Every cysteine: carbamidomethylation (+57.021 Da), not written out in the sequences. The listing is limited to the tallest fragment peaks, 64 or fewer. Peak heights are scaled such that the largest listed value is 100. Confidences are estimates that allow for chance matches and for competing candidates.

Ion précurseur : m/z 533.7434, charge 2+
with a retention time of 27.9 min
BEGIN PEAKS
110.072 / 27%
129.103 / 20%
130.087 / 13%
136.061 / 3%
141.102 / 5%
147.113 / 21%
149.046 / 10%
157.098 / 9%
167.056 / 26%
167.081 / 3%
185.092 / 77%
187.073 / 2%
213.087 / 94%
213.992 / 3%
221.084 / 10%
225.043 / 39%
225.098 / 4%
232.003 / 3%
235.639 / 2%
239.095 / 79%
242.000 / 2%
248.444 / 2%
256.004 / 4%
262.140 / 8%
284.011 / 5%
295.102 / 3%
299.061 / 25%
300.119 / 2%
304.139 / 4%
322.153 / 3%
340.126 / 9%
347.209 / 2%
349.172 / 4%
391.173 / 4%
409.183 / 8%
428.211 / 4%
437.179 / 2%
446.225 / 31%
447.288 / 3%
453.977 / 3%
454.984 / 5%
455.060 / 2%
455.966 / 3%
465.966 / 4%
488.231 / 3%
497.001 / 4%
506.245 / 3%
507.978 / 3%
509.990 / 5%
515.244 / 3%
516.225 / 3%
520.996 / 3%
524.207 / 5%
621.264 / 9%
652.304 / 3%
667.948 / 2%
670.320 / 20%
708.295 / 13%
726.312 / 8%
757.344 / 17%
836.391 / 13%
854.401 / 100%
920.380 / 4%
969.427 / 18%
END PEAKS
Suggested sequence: PDPSHSPSDK - 99%
Mods: none; Monoisotopic mass: 1065.4727 Da; Backbone bonds with an ion: 8 of 9; Species: Homo sapiens
Interpreted peaks: 110.07 imm(H) | 129.10 y1-H2O | 130.09 y1-NH3 | 147.11 y1 | 185.09 a2 | 213.09 b2 | 225.10 int. SH | 262.14 y2 | 300.12 int. DPS | 304.14 int. PSH-H2O | 322.15 int. PSH | 349.17 y3 | 409.18 int. PSHS | 428.21 y4-H2O | 437.18 int. DPSH | 446.23 y4 | 515.24 y5-H2O | 516.23 b5-H2O | 621.26 b6 | 652.30 y6-H2O | 670.32 y6 | 757.34 y7 | 836.39 y8-H2O | 854.40 y8 | 920.38 b9 | 969.43 y9

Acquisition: Biological source: Homo sapiens. Conditions of this sample: strain: HEK293T; material: cells; method: Q Exactive, data-dependent MS/MS. For these spectra the fragmentation method was HCD.